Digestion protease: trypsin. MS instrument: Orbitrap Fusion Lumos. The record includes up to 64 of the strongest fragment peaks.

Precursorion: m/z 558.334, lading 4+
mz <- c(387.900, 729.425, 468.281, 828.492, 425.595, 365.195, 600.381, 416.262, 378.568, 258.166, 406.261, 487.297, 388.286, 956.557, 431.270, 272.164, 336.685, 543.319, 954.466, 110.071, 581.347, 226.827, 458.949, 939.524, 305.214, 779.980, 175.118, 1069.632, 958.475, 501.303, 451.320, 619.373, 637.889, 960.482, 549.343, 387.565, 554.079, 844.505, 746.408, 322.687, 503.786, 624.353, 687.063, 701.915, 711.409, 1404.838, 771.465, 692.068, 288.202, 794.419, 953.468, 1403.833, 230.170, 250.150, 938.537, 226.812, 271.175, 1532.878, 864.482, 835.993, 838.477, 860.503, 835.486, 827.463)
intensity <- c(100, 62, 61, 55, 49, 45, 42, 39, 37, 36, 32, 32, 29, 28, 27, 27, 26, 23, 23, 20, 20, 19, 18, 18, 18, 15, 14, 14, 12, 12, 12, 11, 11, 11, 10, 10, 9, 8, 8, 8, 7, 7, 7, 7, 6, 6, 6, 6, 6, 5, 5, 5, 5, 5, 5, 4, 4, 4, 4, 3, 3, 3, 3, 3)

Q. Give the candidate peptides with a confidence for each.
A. (tmtpro)-THEGK(tmtpro)LQVELAQLR [secure]

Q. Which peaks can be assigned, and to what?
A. 110.071 = imm H, 175.118 = y1, 271.175 = y2-NH3, 272.164 = b2^2, 288.202 = y2, 305.214 = tag ion, 336.685 = b3^2, 365.195 = b4^2, 387.900 = b5^3, 406.261 = b1, 416.262 = y3, 425.595 = b6^3, 468.281 = b7^3, 487.297 = y4, 501.303 = b8^3, 543.319 = b2, 554.079 = p-NH3^4, 581.347 = b5^2, 600.381 = y5, 619.373 = int(EGK(tmtpro)), 637.889 = b6^2, 701.915 = b7^2, 711.409 = y6-H2O, 729.425 = y6, 771.465 = y11-NH3^2, 779.980 = y11^2, 828.492 = y7, 835.993 = y12-NH3^2, 844.505 = y12^2, 938.537 = y8-H2O, 939.524 = y8-NH3, 956.557 = y8, 1069.632 = y9

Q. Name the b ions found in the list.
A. b1, b2, b3, b4, b5, b6, b7 and b8.

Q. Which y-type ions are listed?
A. y1, y2, y3, y4, y5, y6, y7, y8, y9, y11 and y12.

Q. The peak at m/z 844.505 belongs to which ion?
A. At m/z 844.505: y12^2, corresponding to the last 12 residues (EGKLQVELAQLR), charge 2+.